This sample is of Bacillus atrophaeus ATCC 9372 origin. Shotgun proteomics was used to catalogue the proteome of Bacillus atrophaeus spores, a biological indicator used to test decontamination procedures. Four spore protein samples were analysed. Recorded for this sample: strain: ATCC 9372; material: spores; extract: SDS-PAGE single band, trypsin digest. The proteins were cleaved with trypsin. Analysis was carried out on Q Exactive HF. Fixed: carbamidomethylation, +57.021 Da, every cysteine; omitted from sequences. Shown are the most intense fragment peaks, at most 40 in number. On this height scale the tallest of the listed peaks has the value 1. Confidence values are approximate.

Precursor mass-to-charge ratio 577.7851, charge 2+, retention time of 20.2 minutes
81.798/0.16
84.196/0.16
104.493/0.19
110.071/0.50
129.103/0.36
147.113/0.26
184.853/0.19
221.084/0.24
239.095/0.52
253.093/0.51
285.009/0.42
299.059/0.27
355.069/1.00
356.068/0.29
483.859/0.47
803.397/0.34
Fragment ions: 110.07 imm. H; 129.10 y(1)-H2O; 147.11 y(1); 253.09 b(2); 803.40 y(7)
Peptide call: HDVPQCTAVK (prob. 90%)
Formula: C48H79N15O16S
Theoretical neutral mass: 1153.5550 Da
Explained intensity: 34%
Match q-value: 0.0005
From protein: NAD-dependent protein deacetylase (cobB, A0ABN3ZBB2)
Protein positions: 141-150
Observed mass: 1153.556 Da